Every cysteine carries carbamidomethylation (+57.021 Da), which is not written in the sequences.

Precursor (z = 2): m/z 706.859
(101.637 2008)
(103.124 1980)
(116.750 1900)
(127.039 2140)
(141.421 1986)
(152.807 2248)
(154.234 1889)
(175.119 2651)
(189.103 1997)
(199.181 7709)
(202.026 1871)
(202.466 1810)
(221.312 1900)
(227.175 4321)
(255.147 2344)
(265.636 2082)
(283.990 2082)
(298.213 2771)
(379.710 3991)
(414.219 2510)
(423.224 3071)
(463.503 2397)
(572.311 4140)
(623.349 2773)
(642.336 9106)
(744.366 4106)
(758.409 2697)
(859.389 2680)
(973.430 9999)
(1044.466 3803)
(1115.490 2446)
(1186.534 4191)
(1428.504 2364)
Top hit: LIAAAGGDGDASAAPR
Conf.: 99%
Mods: none
Elemental formula: C58H97N19O22
Intensity explained: 48%
From protein: TBCC domain-containing protein 1 (Os06g0614300, Q0DAY2)
Protein positions: 68-83
Species: Oryza sativa
Explained peaks: 175.119 y1 | 199.181 a2 | 227.175 b2 | 255.147 y2-NH3 | 298.213 b3 | 572.311 y6 | 744.366 y8 | 859.389 y9 | 973.430 y11 | 1044.466 y12 | 1115.490 y13 | 1186.534 y14

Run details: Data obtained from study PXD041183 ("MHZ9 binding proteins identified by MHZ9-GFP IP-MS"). The sample under study is from Oryza sativa. Experimental condition: material: etiolated seedlings; treatment: ethylene; dose: 10 μL/L; time: 8 h ethylene, 2-day-old seedlings; extract: GFP-Trap immunoprecipitation. The protein sample was treated with trypsin for digestion. Spectra were acquired on Q Exactive.